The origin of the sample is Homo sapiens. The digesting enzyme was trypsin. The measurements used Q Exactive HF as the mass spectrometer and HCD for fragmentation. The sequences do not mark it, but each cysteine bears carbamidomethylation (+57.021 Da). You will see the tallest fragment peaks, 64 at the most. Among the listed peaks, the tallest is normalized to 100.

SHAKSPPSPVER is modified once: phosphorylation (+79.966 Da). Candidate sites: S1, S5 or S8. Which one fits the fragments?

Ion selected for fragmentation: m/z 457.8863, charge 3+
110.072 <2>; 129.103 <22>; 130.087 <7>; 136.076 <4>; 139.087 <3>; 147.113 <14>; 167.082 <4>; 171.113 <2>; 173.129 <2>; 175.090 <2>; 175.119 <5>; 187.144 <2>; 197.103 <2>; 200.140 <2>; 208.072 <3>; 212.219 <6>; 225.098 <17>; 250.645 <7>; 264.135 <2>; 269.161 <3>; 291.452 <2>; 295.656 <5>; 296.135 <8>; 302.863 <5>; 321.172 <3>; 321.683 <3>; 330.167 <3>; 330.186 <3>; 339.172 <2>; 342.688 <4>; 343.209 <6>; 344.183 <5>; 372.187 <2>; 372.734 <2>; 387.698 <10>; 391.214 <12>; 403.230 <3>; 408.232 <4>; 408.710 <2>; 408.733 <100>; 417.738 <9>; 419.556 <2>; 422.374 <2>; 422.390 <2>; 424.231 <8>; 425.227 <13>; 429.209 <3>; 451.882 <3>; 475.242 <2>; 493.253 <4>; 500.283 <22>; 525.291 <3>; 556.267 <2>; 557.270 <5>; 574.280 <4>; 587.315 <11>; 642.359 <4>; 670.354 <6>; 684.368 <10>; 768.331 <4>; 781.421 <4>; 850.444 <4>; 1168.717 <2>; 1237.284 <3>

Answer: S5 (SHAKS[+79.9663]PPSPVER). Putting the modification on S5 matches y7^2 at 391.214, y5 at 587.315 and y6 at 684.368; putting it on S8 does not. Evidence: b2 at 225.098, b3 at 296.135 and b4 at 424.231. Fits S5. Does not fit S1.

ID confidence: high, 99%
Annotated peaks:
175.119,y1
403.230,y3
500.283,y4
250.645,y4^2
587.315,y5
684.368,y6
342.688,y6^2
781.421,y7
391.214,y7^2
574.280,y10^2
225.098,b2
296.135,b3
424.231,b4
850.444,y8-98
525.291,y10-98^2
493.253,b5-98
295.656,b6-98^2
344.183,b7-98^2
387.698,b8-98^2
197.103,a2
425.227,precursor-98^3
451.882,precursor-18^3
110.072,immonium H